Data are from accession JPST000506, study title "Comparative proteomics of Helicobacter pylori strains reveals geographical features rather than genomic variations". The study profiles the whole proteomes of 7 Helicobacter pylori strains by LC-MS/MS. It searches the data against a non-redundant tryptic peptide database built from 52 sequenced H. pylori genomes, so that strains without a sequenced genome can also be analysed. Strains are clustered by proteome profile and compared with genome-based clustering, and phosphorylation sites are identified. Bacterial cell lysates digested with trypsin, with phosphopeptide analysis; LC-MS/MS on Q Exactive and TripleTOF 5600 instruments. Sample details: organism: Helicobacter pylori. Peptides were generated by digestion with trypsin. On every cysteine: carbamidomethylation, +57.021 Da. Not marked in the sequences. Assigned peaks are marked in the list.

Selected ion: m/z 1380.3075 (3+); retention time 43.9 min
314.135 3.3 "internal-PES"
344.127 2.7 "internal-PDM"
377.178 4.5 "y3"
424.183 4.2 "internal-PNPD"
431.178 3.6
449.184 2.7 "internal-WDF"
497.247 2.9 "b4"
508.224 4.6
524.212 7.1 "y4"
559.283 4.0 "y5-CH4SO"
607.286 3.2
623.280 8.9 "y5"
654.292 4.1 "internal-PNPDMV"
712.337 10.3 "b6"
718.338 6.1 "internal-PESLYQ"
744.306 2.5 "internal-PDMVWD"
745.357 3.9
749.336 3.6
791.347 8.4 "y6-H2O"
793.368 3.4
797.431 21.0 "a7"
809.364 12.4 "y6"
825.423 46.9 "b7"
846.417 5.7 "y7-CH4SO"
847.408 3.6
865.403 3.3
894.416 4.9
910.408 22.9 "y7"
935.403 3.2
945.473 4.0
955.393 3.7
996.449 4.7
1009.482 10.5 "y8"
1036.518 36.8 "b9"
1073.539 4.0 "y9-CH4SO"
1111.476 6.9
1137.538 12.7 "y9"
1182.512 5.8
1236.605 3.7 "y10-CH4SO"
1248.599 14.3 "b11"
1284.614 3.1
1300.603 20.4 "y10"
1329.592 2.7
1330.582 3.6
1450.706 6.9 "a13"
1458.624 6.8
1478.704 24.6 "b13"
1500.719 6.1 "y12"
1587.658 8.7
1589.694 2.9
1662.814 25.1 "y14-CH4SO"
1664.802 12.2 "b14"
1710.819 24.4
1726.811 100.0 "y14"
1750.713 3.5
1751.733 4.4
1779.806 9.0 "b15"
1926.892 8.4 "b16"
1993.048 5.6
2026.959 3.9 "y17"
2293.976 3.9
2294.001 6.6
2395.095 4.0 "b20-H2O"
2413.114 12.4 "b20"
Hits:
- RDPQTNLPNPDMVWDFWSNVPESLYQVTWVM[+15.9949]SDR (confidence 99%)
Modifications: oxidation on M31
Molecular formula: C185H268N48O57S2
Calculated monoisotopic mass: 4137.8989 Da
Error: +0.4 ppm
Backbone bonds with an ion: 20 of 33
Protein: Catalase (katA, Q9ZKX5)
Position in protein: 151-184
Precursor neutral mass: 4137.901 Da
Order not shown by the fragments: R1-Q4, T5-N6, P8-N9, P10-D11, M12-V13, S18-V20, P21-E22, S23-L24, S32-R34